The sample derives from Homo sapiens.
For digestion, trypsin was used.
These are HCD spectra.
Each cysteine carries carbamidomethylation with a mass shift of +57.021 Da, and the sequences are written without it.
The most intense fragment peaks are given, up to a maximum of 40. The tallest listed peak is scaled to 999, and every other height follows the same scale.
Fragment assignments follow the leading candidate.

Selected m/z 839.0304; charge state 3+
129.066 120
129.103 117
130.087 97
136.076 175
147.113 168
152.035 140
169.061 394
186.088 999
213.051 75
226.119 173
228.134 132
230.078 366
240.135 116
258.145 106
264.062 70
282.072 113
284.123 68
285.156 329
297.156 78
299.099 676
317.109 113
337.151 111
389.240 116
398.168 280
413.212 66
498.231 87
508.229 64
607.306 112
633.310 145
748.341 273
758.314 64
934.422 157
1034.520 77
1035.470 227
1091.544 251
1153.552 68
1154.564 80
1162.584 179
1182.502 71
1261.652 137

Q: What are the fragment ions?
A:
147.113: y1 +K
389.240: y3 +LE
633.310: y5 +DE
748.341: y6 +D
934.422: y7 +W
1035.470: y8 +T
1182.502: y9 +M[+15.9949]
186.088: b2 +GQ
285.156: b3 +V
413.212: b4 +Q
129.103: y1-H2O
130.087: y1-NH3
258.145: y2-H2O
169.061: b2-NH3
226.119: internal QP
228.134: internal QV
297.156: internal PQA
498.231: internal PQASN
136.076: imm Y

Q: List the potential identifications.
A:
- GQVQPQASNMEYM[+15.9949]TWDDELEK (0.95)

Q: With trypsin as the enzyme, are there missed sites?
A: Zero.

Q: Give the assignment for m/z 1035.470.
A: m/z 1035.470: y8, the last 8 residues (TWDDELEK), charge 1+.

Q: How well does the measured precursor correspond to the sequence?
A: With a calculated m/z of 839.0299, the error comes to +0.6 ppm.